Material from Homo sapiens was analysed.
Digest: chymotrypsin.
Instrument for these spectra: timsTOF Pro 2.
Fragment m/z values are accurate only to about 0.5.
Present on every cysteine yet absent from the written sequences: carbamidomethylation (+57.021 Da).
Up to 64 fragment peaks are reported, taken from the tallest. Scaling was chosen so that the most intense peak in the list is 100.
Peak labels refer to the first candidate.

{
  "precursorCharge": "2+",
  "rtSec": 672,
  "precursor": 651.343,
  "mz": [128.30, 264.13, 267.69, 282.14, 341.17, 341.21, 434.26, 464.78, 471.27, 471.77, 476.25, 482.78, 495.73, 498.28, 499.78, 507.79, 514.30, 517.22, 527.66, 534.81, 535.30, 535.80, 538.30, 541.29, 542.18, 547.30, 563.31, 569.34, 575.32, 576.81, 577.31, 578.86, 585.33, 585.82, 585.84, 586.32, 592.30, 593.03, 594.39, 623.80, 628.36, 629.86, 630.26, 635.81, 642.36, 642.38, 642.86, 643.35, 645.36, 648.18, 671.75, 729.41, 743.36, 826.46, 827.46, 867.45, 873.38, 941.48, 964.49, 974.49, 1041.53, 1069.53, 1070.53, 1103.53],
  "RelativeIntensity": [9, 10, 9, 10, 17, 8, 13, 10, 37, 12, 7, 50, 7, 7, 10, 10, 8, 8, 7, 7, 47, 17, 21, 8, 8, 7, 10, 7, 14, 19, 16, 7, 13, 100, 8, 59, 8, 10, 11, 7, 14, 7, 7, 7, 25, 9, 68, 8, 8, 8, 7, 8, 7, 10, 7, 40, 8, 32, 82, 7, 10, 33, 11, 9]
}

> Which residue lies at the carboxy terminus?
The residue is leucine or isoleucine (L/I).

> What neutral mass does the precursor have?
With 1.00728 as the proton mass, (m/z − 1.00728) × 2 = 1300.671 Da.

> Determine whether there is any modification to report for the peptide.
No modification to report.

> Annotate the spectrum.
476.25 [y(5)], 575.32 [y(6)], 974.49 [y(9)], 826.46 [b(7)], 941.48 [b(8)], 471.27 [b(8) 2+], 499.78 [b(9) 2+], 1069.53 [b(10)], 535.30 [b(10) 2+], 585.82 [b(11) 2+], 594.39 [b(5)-H2O], 1041.53 [a(10)], 642.36 [parent-H2O 2+], 1070.53 [b(10) 13C]

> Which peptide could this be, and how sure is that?
KAQQRDVDGATL
Probability correct: 99%

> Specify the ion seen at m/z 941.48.
At m/z 941.48 the ion is b(8), which denotes the first 8 residues (KAQQRDVD), charge 1+.

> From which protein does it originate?
Alpha-internexin (INA, Q16352), residues 197 to 208.